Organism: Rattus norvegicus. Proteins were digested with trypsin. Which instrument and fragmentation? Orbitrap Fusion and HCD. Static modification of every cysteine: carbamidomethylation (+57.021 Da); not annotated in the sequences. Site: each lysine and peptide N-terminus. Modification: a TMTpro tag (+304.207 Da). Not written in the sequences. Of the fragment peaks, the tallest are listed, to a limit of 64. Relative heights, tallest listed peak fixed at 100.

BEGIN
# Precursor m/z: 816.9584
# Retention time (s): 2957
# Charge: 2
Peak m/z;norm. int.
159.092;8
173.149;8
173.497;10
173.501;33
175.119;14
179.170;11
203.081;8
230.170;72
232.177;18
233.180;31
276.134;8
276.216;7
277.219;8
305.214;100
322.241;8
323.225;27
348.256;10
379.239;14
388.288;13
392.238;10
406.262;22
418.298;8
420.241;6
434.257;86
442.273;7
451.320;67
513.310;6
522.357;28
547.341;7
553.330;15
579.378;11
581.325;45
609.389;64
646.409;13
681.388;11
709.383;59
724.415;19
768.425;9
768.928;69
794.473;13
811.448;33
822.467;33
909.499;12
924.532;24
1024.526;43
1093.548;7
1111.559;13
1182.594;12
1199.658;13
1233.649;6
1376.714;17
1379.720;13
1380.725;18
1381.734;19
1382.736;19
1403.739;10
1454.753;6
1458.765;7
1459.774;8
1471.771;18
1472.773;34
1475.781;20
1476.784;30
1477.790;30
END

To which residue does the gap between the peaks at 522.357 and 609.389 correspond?
The distance between the peaks is 87.032, which fits the residue mass of serine (S), 87.032.

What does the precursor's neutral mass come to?
The neutral mass is 1631.902 Da, from (m/z − 1.00728) × 2.

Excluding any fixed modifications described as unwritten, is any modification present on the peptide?
None.

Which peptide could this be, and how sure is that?
#1 EFQLSDSAK, confident

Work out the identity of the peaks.
cleaved tag 305.214
b1 434.257
y1 451.320
y3 609.389
b3 709.383
b2 581.325
b6 1024.526
y5 811.448
b4 822.467
y2 522.357
y6 924.532
a1 406.262
y4 724.415
a2 553.330
y8 1199.658
b7 1111.559
a4 794.473
b5 909.499
b8 1182.594
a3 681.388
int. FQ 276.134
b7-H2O 1093.548

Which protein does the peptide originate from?
Guanine nucleotide-binding protein subunit alpha-11 (Gna11, Q9JID2), residues 150 to 158.